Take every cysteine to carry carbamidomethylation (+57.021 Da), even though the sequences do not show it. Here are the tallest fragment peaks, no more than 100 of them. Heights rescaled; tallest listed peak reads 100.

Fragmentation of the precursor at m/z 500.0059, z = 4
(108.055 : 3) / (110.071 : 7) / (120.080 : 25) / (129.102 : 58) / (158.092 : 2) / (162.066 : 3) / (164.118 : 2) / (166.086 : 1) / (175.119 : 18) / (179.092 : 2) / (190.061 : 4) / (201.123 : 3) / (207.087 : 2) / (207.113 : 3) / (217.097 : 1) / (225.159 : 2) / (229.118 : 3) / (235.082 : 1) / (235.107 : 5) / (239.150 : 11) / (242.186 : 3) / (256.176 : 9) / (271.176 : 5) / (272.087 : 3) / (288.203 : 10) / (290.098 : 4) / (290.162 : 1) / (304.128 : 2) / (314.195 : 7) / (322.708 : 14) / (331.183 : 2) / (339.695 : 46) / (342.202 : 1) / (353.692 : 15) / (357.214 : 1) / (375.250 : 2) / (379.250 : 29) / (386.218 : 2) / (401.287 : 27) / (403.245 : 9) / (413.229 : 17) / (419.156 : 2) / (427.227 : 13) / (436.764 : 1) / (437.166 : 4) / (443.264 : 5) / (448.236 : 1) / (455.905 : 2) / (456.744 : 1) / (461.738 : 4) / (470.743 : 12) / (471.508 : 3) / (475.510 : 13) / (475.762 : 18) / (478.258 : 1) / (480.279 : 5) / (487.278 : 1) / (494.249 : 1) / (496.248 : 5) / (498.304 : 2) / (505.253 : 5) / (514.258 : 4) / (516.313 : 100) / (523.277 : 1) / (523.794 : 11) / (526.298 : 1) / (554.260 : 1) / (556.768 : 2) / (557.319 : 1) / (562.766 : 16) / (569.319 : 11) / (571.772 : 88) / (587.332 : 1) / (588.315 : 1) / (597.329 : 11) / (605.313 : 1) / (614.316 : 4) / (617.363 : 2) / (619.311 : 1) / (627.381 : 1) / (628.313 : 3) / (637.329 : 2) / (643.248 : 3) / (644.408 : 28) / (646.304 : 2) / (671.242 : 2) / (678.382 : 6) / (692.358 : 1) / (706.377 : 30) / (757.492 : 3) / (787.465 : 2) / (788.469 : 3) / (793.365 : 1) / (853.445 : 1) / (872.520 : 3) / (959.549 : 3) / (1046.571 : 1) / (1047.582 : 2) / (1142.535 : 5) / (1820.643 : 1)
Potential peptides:
  VRFPS[Phospho]HFSSDLKDLLR	99%
Theoretical neutral mass: 1995.9932 Da
Bonds covered: 12 of 15
Matched peaks:
110.071  imm(H)
120.080  b2-NH3++
158.092  y1-NH3+
175.119  y1+
201.123  int(DL-CO)
207.113  int(FS-CO)
217.097  int(FS-H2O)
229.118  int(DL)
235.107  int(FS)
239.150  b2-NH3+
242.186  int(LK)
256.176  b2+
271.176  y2-NH3+
272.087  int(SSD-H2O)
288.203  y2+
290.098  int(SSD)
314.195  y5-NH3++
322.708  y5++
342.202  int(DLL)
353.692  b6-H3PO4++
357.214  int(DLK)
375.250  a3+
379.250  y6++
386.218  b3-NH3+
401.287  y3+
403.245  b3+
427.227  b7-H3PO4++
436.764  y7++
437.166  int(FSSD)
470.743  b8-H3PO4++
475.510  parent-H3PO4++++
475.762  parent-H3PO4++++ iso1
480.279  y8++
498.304  y4-H2O+
514.258  b9-H3PO4++
516.313  y4+
523.794  y9++
569.319  b5-H3PO4+
571.772  b10-H3PO4++
597.329  y10++
627.381  y5-NH3+
628.313  b11-H3PO4++
644.408  y5+
692.358  b12-H3PO4++
706.377  b6-H3PO4+
757.492  y6+
853.445  b7-H3PO4+
872.520  y7+
959.549  y8+
1142.535  b10-H3PO4+

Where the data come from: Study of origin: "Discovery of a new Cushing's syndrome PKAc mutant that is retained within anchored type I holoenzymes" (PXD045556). The study covers Escherichia coli and Homo sapiens. Experimental condition: material: purified recombinant PKA catalytic subunit; genotype: PKAc W196G; method: nano-LC C18, Orbitrap Fusion, HCD DDA.